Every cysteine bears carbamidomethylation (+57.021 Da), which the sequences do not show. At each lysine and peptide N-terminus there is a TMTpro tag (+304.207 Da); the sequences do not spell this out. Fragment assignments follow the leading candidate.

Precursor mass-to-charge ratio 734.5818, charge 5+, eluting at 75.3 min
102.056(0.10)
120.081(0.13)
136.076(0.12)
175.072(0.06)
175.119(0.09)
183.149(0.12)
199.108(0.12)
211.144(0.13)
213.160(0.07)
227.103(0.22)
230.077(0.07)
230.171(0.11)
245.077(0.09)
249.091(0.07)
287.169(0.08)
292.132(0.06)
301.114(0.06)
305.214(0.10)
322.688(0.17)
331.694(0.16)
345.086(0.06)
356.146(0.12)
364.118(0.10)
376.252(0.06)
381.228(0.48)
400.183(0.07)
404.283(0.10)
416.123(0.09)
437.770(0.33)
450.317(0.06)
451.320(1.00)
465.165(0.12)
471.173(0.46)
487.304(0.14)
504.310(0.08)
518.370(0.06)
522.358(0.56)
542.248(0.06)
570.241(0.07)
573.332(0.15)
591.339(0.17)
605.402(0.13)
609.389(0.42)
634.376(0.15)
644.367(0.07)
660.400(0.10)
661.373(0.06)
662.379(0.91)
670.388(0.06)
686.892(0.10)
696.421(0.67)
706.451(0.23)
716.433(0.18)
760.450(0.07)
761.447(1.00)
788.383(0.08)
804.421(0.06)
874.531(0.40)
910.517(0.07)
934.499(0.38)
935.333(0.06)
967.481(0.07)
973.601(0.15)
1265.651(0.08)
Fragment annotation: imm(E) (102.056) | internal SS (175.072) | internal PL-CO (183.149) | internal TP (199.108) | internal PL (211.144) | internal VL (213.160) | internal EP (227.103) | internal DN (230.077) | internal DE (245.077) | internal TM(ox) (249.091) | internal ADN (301.114) | whole tag (305.214) | internal PEE (356.146) | internal TM(ox)D (364.118) | b1 (376.252) | internal VADN (400.183) | y1 (451.320) | internal TM(ox)DT (465.165) | internal PEED (471.173) | b3 (504.310) | y2 (522.358) | internal PEEDV (570.241) | b4-H2O (573.332) | b4 (591.339) | y3 (609.389) | b5-H2O (644.367) | b5 (662.379) | y4 (696.421) | b6 (761.447) | b7 (874.531) | y6 (910.517) | b8 (973.601) | y9 (1265.651)
Assignment: AGASAVLVADNVDEPLITM(ox)DTPEEDVSSAK
How sure: 90%
Modifications: oxidation on M19
Bonds covered: 13 of 29
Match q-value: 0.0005

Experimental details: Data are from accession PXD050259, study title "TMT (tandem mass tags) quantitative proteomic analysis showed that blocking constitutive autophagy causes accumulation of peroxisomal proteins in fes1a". Species of origin: Arabidopsis thaliana. Experimental condition: material: seedlings; medium: MS solid medium. Protease for the digest: trypsin. Mass spectrometer Q Exactive HF, fragmentation HCD.